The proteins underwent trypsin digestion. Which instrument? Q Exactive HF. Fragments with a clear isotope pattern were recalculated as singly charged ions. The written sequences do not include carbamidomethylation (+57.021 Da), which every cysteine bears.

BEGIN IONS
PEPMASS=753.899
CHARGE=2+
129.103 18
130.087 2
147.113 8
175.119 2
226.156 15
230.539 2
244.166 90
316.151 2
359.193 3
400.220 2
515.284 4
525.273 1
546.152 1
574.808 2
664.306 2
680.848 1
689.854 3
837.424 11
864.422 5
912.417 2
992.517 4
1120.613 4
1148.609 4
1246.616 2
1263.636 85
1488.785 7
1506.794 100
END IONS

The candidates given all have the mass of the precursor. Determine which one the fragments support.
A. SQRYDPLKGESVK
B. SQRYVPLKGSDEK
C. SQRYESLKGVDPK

C, SQRYESLKGVDPK. The b and y ion matches total 2 for A, 2 for B and 12 for C.

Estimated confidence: 0.99
Assigned peaks: [(129.103, "y1-H2O"), (130.087, "y1-NH3"), (147.113, "y1"), (226.156, "y2-H2O"), (244.166, "y2"), (359.193, "y3"), (400.220, "int(KGVD)"), (515.284, "y5"), (525.273, "b9 2+"), (574.808, "b10 2+"), (664.306, "b5"), (680.848, "b12 2+"), (864.422, "b7"), (992.517, "b8"), (1120.613, "a10"), (1148.609, "b10"), (1246.616, "b11-NH3"), (1263.636, "b11"), (1506.794, "prec")]